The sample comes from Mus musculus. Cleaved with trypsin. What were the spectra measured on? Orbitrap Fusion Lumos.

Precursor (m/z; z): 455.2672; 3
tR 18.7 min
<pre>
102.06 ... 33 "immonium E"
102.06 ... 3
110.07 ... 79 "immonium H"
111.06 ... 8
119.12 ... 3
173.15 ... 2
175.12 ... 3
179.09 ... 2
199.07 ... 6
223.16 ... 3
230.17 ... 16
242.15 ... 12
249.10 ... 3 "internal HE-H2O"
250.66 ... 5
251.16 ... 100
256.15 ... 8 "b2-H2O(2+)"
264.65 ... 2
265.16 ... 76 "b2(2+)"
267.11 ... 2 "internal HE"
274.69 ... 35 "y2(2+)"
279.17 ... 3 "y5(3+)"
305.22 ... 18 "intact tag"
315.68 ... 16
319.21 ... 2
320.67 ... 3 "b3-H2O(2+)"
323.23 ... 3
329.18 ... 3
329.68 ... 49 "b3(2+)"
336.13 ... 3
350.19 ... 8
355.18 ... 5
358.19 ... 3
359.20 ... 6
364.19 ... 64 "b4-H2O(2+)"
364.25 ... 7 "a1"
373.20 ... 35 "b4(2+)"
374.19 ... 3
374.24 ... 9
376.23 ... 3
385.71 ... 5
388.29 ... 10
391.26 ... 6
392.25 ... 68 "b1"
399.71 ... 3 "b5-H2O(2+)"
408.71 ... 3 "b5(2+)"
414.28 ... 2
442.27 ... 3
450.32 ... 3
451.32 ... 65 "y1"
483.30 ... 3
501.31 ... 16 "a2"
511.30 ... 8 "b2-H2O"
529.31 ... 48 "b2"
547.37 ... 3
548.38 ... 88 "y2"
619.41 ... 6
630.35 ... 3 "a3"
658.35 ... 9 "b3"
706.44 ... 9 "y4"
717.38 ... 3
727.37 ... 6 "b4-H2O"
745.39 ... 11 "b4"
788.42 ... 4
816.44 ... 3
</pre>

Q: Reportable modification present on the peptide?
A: Yes, record a TMTpro tag on the N-terminus and a TMTpro tag on K7.

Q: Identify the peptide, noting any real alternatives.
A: [TMTpro]-SHESAPK[TMTpro] (prob. 99%)